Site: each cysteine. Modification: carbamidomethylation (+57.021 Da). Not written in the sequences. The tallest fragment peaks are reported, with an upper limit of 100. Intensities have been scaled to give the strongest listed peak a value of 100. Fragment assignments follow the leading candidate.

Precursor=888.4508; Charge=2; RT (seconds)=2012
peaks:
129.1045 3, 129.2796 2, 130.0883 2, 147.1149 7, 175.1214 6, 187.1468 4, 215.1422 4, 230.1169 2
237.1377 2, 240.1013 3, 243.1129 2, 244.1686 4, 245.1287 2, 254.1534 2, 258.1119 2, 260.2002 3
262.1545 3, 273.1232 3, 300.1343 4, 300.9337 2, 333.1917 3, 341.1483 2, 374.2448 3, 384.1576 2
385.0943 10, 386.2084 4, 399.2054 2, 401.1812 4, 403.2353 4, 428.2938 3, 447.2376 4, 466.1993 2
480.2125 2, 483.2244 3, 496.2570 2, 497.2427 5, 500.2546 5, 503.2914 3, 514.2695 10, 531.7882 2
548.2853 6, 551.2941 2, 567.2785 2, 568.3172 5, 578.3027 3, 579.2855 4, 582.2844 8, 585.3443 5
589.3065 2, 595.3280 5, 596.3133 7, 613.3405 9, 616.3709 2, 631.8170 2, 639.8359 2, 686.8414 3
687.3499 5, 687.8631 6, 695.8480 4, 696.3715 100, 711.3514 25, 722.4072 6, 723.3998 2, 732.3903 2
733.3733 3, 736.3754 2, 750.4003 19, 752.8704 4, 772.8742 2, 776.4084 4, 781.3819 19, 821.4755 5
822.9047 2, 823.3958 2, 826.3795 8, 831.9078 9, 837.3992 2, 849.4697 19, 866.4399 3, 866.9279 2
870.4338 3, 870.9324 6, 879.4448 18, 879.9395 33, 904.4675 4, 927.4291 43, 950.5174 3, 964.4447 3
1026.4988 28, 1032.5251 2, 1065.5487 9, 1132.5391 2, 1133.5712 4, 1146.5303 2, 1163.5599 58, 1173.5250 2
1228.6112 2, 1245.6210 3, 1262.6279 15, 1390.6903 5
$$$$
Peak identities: {"175.1214": "y1", "262.1545": "y2", "333.1917": "y3", "447.2376": "y4", "548.2853": "y5", "711.3514": "y6", "826.3795": "y7", "927.4291": "y8", "1026.4988": "y9", "1163.5599": "y10", "582.2844": "y10++", "1262.6279": "y11", "631.8170": "y11++", "1390.6903": "y12", "695.8480": "y12++", "752.8704": "y13++", "781.3819": "y14++", "831.9078": "y15++", "215.1422": "b2", "386.2084": "b4", "514.2695": "b5", "613.3405": "b6", "750.4003": "b7", "849.4697": "b8", "950.5174": "b9", "1065.5487": "b10", "1228.6112": "b11", "245.1287": "y2-NH3", "1146.5303": "y10-NH3", "686.8414": "y12-H2O++", "772.8742": "y14-NH3++", "822.9047": "y15-H2O++", "823.3958": "y15-NH3++", "254.1534": "b3-H2O", "496.2570": "b5-H2O", "497.2427": "b5-NH3", "595.3280": "b6-H2O", "596.3133": "b6-NH3", "732.3903": "b7-H2O", "733.3733": "b7-NH3", "187.1468": "a2", "244.1686": "a3", "585.3443": "a6", "722.4072": "a7", "821.4755": "a8", "879.4448": "parent-H2O++", "879.9395": "parent-NH3++", "237.1377": "internal-VH", "243.1129": "internal-NQ", "273.1232": "internal-TGN", "300.1343": "internal-GNQ", "399.2054": "internal-GNQV", "401.1812": "internal-TGNQ"}
Top hit: LTGNQVHVTDYTNASR
Est. probability: 0.99
Next best: none
PTMs: none; Elemental formula: C74H118N24O27; Error: +15.3 ppm; Explained intensity: 65%; Bond coverage: 15 of 15; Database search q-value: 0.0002; Taxon: Carnobacterium divergens; Observed mass: 1774.887 Da; Order not fixed by the main ion series: none

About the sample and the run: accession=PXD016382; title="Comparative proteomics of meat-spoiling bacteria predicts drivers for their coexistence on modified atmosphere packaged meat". Sample details: material: bacterial cells; medium: meat simulation medium; time: exponential growth phase. Proteins were proteolysed with trypsin. Spectra from Q Exactive HF-X, fragmentation method HCD.